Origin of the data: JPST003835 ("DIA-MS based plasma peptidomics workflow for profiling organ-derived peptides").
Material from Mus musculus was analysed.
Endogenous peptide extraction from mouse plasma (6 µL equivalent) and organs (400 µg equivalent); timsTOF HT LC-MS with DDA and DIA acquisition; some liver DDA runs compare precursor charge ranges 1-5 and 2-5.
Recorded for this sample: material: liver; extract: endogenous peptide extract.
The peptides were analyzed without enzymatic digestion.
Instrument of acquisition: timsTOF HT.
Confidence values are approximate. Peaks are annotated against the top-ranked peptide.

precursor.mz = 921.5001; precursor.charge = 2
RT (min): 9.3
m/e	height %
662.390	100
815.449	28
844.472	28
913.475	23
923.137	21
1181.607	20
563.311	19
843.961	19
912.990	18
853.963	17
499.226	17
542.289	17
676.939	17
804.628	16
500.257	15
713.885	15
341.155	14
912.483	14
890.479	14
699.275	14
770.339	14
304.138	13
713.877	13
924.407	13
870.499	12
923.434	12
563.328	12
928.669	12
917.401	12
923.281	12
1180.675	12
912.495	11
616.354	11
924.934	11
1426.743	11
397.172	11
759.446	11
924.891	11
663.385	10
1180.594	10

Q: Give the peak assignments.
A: y3 341.155, y5 499.226, y8 770.339, y11(2+) 542.289, y12 1180.594, y14 1426.743, y14(2+) 713.877, b5 563.311, b6 662.390, b7 759.446, b16(2+) 815.449, b17(2+) 843.961, b8-17 870.499, b13-18(2+) 663.385, precursor-18(2+) 912.495, precursor-17(2+) 912.990

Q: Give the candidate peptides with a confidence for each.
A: SSLKFVPKGKEAAASQGH
Chance of being right: 99%

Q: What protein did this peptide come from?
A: Methionine-R-sulfoxide reductase B1 (Msrb1, Q9JLC3), residues 99 to 116.

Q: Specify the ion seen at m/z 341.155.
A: The peak at m/z 341.155 comes from y3, that is, the last 3 residues (QGH), charge 1+.

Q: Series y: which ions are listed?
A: y3, y5, y8, y11, y12 and y14.

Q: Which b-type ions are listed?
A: b5, b6, b7, b16 and b17.